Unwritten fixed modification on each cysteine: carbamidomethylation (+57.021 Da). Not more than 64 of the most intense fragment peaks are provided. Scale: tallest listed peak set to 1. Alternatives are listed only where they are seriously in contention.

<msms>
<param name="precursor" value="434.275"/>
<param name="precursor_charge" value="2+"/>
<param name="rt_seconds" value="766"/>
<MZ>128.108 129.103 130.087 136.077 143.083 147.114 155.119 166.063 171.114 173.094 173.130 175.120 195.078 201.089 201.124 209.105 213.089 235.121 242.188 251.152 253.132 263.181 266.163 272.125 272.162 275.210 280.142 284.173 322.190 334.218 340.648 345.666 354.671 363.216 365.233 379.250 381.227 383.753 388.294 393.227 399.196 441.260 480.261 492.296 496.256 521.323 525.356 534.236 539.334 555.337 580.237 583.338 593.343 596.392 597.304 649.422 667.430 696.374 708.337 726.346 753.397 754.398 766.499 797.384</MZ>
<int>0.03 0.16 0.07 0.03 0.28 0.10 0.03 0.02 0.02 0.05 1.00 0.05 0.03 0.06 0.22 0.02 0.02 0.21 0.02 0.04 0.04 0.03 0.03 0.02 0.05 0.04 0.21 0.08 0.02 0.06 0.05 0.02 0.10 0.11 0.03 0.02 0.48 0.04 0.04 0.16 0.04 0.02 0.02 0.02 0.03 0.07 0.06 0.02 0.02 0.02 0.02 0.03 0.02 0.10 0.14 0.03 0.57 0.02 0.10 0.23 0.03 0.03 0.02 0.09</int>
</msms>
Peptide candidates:
- TVAAHLKK (prob. 99%)
Chemical formula: C39H70N12O10
Explained intensity: 59%
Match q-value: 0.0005
Protein: Sortilin-related receptor (LOC113495973, A0A7E5VR08)
Residues: 17-24
Measured neutral mass: 866.535 Da
Identified fragments: 129.10 (y1-H2O) | 130.09 (y1-NH3) | 143.08 (int AA) | 147.11 (y1) | 171.11 (int VA) | 173.13 (a2) | 201.12 (b2) | 209.11 (int AH) | 242.19 (int LK) | 251.15 (int HL) | 263.18 (y4++) | 272.16 (b3) | 275.21 (y2) | 280.14 (int AAH) | 322.19 (int AHL) | 334.22 (y6++) | 379.25 (int HLK) | 383.75 (y7++) | 388.29 (y3) | 393.23 (int AAHL) | 480.26 (b5) | 525.36 (y4) | 593.34 (b6) | 596.39 (y5) | 667.43 (y6) | 766.50 (y7)

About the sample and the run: Sample from Trichoplusia ni. The sample: strain: High Five cells; material: purified recombinant human UBR4/KCMF1/CALM1 complex with copurified insect proteins; extract: HisTrap affinity and size-exclusion purification. Enzyme used for proteolysis: trypsin. Instrument: Orbitrap Exploris 480; fragmentation: HCD.